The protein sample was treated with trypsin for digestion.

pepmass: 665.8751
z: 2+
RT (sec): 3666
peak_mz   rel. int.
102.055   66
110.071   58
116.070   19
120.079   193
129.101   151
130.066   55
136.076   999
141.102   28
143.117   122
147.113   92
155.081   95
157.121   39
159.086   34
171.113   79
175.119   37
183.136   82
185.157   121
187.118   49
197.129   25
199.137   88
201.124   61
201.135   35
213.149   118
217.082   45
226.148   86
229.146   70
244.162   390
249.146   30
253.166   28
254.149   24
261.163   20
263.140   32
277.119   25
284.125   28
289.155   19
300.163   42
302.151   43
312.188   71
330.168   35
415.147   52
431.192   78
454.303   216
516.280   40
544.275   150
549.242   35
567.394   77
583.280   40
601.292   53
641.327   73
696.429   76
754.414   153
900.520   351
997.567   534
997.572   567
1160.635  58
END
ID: GLYPGFELPLPK, probability 99%
Modified residues: none
Chemical formula: C66H99N13O16
Theoretical neutral mass: 1329.7333 Da
Share of listed intensity explained: 55%
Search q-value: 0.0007
Order taken from the database: G1-L2, G5-F6, E7-L8, P9-P11
Fragment assignments:
102.055 imm E
120.079 imm F
129.101 y1-H2O
136.076 imm Y
143.117 a2
147.113 y1
155.081 internal PG
171.113 b2
277.119 internal FE
302.151 internal PGF
431.192 internal PGFE
454.303 y4
544.275 internal PGFEL
641.327 internal PGFELP
696.429 y6
900.520 y8
997.572 y9
1160.635 y10